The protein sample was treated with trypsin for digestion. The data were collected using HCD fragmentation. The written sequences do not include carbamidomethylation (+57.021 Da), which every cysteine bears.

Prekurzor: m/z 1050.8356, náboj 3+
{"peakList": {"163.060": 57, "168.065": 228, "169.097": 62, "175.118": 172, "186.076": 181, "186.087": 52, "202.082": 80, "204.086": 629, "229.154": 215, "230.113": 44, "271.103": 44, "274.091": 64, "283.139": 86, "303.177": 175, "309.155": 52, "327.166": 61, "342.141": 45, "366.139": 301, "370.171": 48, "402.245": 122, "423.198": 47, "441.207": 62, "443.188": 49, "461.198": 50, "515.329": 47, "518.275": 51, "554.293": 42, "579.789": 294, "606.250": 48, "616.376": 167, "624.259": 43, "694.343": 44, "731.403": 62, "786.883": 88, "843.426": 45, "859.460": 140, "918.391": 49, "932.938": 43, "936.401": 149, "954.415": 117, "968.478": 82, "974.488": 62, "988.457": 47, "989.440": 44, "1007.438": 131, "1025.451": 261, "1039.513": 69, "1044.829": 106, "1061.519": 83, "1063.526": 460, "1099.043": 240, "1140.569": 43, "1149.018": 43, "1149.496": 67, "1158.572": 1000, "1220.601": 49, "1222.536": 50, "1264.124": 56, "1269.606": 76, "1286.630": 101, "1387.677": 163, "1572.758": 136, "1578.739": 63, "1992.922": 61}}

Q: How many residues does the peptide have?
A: Residue count: 31.

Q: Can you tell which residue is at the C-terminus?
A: Arginine (R).

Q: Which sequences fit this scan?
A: SNSATYSGSVAPANSALGQTQPSDQDTLVQR
Posterior probability: 99%

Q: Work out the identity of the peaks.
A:
int AP	169.10
y(1)	175.12
int AN	186.09
b(2)	202.08
int QT	230.11
b(3)-18	271.10
int PAN	283.14
y(2)	303.18
int TQP-18	309.16
int TQP	327.17
b(4)-18	342.14
int PANS	370.17
y(3)	402.25
int PANSA	441.21
b(5)-18	443.19
b(5)	461.20
y(4)	515.33
int PANSAL	554.29
y(10)(2+)	579.79
b(6)-18	606.25
y(5)	616.38
b(6)	624.26
y(12)(2+)	694.34
y(6)	731.40
y(14)(2+)	786.88
y(15)(2+)	843.43
y(7)	859.46
b(10)-18	936.40
b(10)	954.42
y(8)	974.49
b(11)-18	1007.44
b(11)	1025.45
precursor-18(3+)	1044.83
y(9)	1061.52
y(20)(2+)	1063.53
y(21)(2+)	1099.04
y(10)-18	1140.57
y(10)	1158.57
y(24)(2+)	1220.60
y(25)(2+)	1264.12
y(11)-17	1269.61
y(11)	1286.63
y(12)	1387.68
y(14)	1572.76
b(17)	1578.74
b(21)	1992.92

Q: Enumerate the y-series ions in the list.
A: y1, y2, y3, y4, y5, y6, y7, y8, y9, y10, y11, y12, y14, y15, y20, y21, y24 and y25.

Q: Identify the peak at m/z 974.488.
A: That peak, m/z 974.488, is y(8): the last 8 residues (DQDTLVQR), charge 1+.